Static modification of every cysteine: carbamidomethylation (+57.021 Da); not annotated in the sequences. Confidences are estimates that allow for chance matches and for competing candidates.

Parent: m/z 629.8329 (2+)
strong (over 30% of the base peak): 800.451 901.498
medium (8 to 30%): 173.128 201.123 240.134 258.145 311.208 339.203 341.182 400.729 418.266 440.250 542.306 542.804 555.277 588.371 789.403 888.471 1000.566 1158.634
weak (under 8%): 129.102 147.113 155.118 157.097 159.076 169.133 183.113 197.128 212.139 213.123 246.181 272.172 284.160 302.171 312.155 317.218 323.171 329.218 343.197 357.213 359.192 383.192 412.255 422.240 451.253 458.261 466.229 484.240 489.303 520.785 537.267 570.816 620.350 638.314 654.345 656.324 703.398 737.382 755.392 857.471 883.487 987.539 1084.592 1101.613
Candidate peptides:
  SSPVVCGVANIR - strong, 90%
Mods: only the fixed ones
Elemental formula: C52H91N17O17S
Calculated monoisotopic mass: 1257.6500 Da
Mass error: +1.0 ppm
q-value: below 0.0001
Precursor neutral mass: 1257.651 Da
Stretches of unproven order: C6-R12
Fragment assignments:
789.403 → y7
888.471 → y8
987.539 → y9
1084.592 → y10
542.804 → y10++
Apparently also in the isolation window: VGTVTPDVATAVK [z=2] - y1 147.113, b2 157.097, y2 246.181, b3 258.145, y3 317.218, b4 357.213, y4 418.266, b5 458.261, y5 489.303, y6 588.371, y7 703.398, y8 800.451, y9 901.498, y10 1000.566, y11 1101.613, y12 1158.634

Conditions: Sample details: organism: Homo sapiens; method: Orbitrap Fusion Lumos, trypsin digest, EThcD. Digestion protease: trypsin. Fragmented by HCD.